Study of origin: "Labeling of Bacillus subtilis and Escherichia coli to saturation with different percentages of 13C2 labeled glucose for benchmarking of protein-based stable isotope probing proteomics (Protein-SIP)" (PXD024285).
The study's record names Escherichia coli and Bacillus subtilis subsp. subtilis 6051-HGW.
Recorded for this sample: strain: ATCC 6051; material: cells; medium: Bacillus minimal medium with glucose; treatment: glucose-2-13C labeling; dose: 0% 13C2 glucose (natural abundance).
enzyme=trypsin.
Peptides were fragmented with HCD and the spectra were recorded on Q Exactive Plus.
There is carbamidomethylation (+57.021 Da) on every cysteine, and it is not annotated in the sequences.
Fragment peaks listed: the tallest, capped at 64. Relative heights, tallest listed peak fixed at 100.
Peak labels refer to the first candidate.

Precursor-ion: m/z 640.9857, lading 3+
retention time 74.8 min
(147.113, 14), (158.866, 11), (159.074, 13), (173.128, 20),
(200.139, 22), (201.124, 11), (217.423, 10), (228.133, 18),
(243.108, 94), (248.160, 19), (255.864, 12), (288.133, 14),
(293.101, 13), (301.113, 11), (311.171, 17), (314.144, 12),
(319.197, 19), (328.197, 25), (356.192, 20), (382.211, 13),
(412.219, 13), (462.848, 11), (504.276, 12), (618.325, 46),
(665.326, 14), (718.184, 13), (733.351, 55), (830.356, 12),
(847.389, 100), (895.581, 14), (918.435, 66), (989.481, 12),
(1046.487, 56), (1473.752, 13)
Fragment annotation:
147.113: y1
173.128: SL-CO internal
200.139: NI-CO internal
201.124: SL internal
228.133: NI internal
243.108: b3
248.160: y2
301.113: AND internal
314.144: GAAN internal
319.197: y3
328.197: a4
356.192: b4
504.276: y5
618.325: y6
665.326: y14-H2O++
733.351: y7
830.356: y8-NH3
847.389: y8
918.435: y9
1046.487: y11
Best hit: GANIAFSLTGAANDNANATK
Match confidence: very strong, 99%
Other possibilities: none found
Monoisotopic mass: 1919.9337 Da | Precursor error: +0.8 ppm | Cleavages seen: 11 of 19 | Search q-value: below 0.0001 | Source protein: Flagellar hook-associated protein 1 (flgK, P39810)